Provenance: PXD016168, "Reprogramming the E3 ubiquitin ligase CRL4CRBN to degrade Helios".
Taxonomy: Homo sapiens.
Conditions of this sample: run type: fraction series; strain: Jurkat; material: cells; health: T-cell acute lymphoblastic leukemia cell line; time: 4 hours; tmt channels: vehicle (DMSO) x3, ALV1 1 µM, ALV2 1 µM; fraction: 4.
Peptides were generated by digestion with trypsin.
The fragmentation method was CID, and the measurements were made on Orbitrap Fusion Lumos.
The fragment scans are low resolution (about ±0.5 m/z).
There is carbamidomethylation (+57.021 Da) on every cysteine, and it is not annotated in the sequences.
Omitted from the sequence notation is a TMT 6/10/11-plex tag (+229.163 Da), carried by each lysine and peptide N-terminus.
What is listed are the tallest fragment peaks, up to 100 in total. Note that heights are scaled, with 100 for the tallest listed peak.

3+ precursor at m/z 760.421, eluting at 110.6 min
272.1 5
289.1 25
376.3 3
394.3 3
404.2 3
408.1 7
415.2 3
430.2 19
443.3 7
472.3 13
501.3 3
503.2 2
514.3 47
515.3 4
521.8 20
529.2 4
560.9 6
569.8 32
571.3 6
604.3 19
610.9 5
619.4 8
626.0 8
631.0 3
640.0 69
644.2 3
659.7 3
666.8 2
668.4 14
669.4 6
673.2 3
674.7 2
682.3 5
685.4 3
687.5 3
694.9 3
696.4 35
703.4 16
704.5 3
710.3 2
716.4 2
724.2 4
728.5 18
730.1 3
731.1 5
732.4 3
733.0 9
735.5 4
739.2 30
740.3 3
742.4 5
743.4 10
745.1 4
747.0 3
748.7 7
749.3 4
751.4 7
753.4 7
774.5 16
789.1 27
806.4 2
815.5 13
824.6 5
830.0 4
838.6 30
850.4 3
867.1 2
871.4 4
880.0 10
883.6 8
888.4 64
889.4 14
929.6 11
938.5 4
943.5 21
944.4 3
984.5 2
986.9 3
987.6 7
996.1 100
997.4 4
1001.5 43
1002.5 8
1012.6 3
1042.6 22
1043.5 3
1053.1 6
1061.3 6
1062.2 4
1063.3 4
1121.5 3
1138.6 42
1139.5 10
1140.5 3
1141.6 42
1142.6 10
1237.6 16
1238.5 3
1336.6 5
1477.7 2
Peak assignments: 272.1 is y2-NH3 | 289.1 is y2 | 404.2 is y3 | 415.2 is a3 | 443.3 is b3 | 472.3 is b8++ | 503.2 is y4 | 514.3 is b4 | 515.3 is b4 iso1 | 521.8 is b9++ | 569.8 is y10++ | 571.3 is b10++ | 604.3 is y5 | 619.4 is y11++ | 640.0 is b11++ | 668.4 is b6 | 669.4 is b6 iso1 | 696.4 is b12++ | 703.4 is y6 | 704.5 is y6 iso1 | 733.0 is y13++ | 753.4 is b13++ | 774.5 is y7 | 789.1 is b14++ | 806.4 is y14++ | 815.5 is b7 | 838.6 is b15++ | 871.4 is y8-NH3 | 880.0 is b16-H2O++ | 883.6 is y16++ | 888.4 is y8 | 889.4 is y8 iso1 | 929.6 is b17-H2O++ | 938.5 is b17++ | 943.5 is b8 | 944.4 is b8 iso1 | 984.5 is y9-NH3 | 996.1 is b18++ | 1001.5 is y9 | 1002.5 is y9 iso1 | 1042.6 is b9 | 1043.5 is b9 iso1 | 1053.1 is b19++ | 1138.6 is y10 | 1139.5 is y10 iso1 | 1141.6 is b10 | 1142.6 is b10 iso1 | 1237.6 is y11 | 1238.5 is y11 iso1 | 1336.6 is y12
Suggested sequence: GGVAPGFQVVHLNAVTVDNR
Estimated probability: 0.99
Elemental formula: C98[13C]4H164N29[15N]O29
Monoisotopic mass: 2278.2385 Da
Bond coverage: 16 of 19
Protein's organism: Homo sapiens
Neutral mass: 2278.241 Da